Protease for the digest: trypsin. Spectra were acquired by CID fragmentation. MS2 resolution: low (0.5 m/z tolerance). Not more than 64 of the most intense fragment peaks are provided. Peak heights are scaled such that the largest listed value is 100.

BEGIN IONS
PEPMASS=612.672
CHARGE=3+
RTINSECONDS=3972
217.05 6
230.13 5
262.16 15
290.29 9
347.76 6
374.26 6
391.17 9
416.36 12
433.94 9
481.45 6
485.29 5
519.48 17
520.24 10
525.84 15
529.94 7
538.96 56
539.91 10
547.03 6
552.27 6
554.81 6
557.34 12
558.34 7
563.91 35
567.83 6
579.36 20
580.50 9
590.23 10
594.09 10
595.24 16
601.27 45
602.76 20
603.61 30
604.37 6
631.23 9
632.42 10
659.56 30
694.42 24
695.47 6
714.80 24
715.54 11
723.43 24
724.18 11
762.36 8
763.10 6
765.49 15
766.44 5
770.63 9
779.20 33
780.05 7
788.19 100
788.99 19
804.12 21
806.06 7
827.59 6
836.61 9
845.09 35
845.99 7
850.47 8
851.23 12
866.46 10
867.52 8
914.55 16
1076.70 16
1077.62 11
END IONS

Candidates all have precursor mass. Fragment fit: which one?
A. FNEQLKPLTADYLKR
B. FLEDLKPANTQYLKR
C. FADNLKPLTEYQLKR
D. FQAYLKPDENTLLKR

FNEQLKPLTADYLKR, option A. b and y ions matched: 20 for A, 7 for B, 5 for C and 4 for D.

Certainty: very strong
Fragment annotation: 262.16 (b2) | 290.29 (y4++) | 347.76 (y5++) | 391.17 (b3) | 416.36 (y3) | 433.94 (y7++) | 481.45 (y8-H2O++) | 525.84 (y13+++) | 529.94 (y9-H2O++) | 538.96 (y9++) | 563.91 (y14+++) | 579.36 (y4) | 580.50 (y4 isotope) | 594.09 (y10-H2O++) | 602.76 (y10++) | 632.42 (b5) | 659.56 (y11++) | 694.42 (y5) | 695.47 (y5 isotope) | 723.43 (y12++) | 765.49 (y6) | 766.44 (y6 isotope) | 779.20 (y13-H2O++) | 788.19 (y13++) | 845.09 (y14++) | 866.46 (y7) | 1076.70 (y9) | 1077.62 (y9 isotope)